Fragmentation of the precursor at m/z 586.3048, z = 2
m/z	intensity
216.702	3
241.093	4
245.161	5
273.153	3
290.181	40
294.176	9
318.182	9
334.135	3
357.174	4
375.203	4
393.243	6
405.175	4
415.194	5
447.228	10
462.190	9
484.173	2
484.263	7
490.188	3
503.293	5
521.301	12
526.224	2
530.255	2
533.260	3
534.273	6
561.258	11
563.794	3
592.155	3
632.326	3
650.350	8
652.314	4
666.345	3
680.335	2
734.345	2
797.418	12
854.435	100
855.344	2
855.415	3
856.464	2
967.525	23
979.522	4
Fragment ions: 294.176 [y2 +FK]; 393.243 [y3 +V]; 521.301 [y4 +Q]; 650.350 [y5 +E]; 797.418 [y6 +F]; 854.435 [y7 +G]; 967.525 [y8 +L]; 484.263 [y8++]; 318.182 [b2 +(+57.02)-FL]; 375.203 [b3 +G]; 503.293 [y4-H2O]; 290.181 [a2]; 357.174 [int EQV]; 405.175 [int FEQ]
Candidates, best first:
1) (+57.02)-FLGFEQVFK | 90%
Elemental formula: C58H82N12O14
Calculated mass: 1170.6073 Da
Error: -10.5 ppm
Share of listed intensity explained: 70%
Backbone bonds with an ion: 7 of 8
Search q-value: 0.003
Measured neutral mass: 1170.595 Da
Residues whose order the peaks leave open: F8-K9

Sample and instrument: enzyme=trypsin.